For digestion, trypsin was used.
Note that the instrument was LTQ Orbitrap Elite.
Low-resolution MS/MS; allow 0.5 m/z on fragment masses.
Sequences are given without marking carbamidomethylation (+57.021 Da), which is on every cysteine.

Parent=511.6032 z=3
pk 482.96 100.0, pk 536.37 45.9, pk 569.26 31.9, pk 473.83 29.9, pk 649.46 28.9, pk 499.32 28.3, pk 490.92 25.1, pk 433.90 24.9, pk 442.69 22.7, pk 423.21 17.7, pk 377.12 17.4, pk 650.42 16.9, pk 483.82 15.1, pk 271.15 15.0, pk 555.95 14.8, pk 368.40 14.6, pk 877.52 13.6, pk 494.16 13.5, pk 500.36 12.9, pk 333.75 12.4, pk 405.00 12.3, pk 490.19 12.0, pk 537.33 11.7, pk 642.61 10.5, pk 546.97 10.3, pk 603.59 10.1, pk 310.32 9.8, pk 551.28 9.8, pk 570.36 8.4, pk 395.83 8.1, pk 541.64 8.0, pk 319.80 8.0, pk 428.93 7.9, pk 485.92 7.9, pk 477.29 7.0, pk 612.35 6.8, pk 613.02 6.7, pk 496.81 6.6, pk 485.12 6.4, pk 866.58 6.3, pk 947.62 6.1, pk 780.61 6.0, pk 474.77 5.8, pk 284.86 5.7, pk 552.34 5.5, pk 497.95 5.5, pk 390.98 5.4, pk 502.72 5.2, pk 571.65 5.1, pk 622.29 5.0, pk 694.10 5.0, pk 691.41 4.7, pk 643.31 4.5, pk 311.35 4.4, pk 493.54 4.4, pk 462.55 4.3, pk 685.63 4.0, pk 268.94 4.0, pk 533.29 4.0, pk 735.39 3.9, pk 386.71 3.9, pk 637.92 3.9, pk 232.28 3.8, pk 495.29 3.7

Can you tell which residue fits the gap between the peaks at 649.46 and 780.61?
Subtraction gives 131.15, which matches the residue mass of methionine (M) (131.04).

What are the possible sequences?
1. ACHSLPSMLLLYK [99%]

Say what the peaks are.
y2 310.32
y3 423.21
y4 536.37
y5 649.46
y6 780.61
y6++ 390.98
y8++ 482.96
b2 232.28
b5 569.26
b6++ 333.75
b7++ 377.12
b8++ 442.69
b9++ 499.32
b10++ 555.95
b11++ 612.35
b12++ 694.10
y8-H2O++ 473.83
y11-H2O++ 642.61
b5-H2O 551.28
b7-H2O 735.39
b7-H2O++ 368.40
b10-H2O++ 546.97
b11-H2O++ 603.59
y4 M+1 537.33
b5 M+1 570.36

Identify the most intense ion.
The m/z 482.96 peak is y8++, meaning the last 8 residues (PSMLLLYK), charge 2+.